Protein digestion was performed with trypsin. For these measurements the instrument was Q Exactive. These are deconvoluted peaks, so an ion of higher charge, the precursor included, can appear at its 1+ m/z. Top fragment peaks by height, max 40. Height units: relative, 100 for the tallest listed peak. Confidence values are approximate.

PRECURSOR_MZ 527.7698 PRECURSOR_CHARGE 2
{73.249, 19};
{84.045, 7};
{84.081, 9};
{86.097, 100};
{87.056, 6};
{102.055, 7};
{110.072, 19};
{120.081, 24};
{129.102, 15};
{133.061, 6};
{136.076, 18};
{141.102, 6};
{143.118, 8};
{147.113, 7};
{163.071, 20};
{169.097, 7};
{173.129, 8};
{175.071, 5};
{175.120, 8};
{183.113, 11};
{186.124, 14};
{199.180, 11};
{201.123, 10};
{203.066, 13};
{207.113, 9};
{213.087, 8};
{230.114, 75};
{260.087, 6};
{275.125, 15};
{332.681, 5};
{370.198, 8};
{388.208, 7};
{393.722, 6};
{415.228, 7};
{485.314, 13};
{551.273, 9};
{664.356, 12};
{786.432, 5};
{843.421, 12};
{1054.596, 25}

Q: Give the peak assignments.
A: y2 +SG at 163.071, b2 +HH at 275.125, b3 +I at 388.208, b4 +Y at 551.273, b5 +L at 664.356, b5(2+) at 332.681, y3-18 at 260.087, b3-18 at 370.198, imm(L/I) at 86.097, imm(H) at 110.072, imm(Y) at 136.076

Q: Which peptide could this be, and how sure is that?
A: HHIYLLDSG 0.99

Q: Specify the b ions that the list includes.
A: b2, b3, b4 and b5.